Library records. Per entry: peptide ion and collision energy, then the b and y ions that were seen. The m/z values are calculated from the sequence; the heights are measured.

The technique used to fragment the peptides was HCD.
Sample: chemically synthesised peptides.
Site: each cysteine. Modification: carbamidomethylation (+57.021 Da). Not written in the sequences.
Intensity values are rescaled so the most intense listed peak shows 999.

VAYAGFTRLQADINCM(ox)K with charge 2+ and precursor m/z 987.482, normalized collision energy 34
mz[147.113]=160(y1)  mz[171.113]=170(b2)  mz[294.148]=200(y2)  mz[334.176]=270(b3)  mz[405.213]=80(b4)  mz[454.179]=170(y3)  mz[568.222]=90(y4)  mz[681.306]=110(y5)  mz[710.351]=80(b7)  mz[760.896]=70(b14++)
mz[902.429]=90(y15++)  mz[1107.595]=180(b10)  mz[1178.632]=120(b11)  mz[1293.659]=999(b12)  mz[1406.743]=160(b13)  mz[1520.786]=280(b14)

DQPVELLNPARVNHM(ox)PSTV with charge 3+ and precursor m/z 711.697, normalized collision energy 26
mz[118.086]=10(y1)  mz[219.134]=30(y2)  mz[244.093]=569(b2)  mz[341.146]=40(b3)  mz[403.219]=220(y4)  mz[550.254]=50(y5)  mz[569.257]=10(b5)  mz[612.811]=60(y11++)  mz[669.833]=90(y12++)  mz[682.341]=10(b6)
mz[687.313]=20(y6)  mz[726.375]=140(y13++)  mz[782.917]=150(y14++)  mz[801.356]=20(y7)  mz[847.438]=400(y15++)  mz[865.936]=10(b15++)  mz[896.972]=140(y16++)  mz[945.499]=999(y17++)  mz[1224.615]=30(y11)  mz[1338.658]=10(y12)

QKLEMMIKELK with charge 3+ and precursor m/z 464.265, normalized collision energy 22
mz[147.113]=143(y1)  mz[260.197]=999(y2)  mz[446.753]=571(y7++)  mz[511.275]=143(y8++)  mz[517.334]=285(y4)  mz[566.299]=285(b9++)  mz[567.817]=999(y9++)  mz[630.419]=285(y5)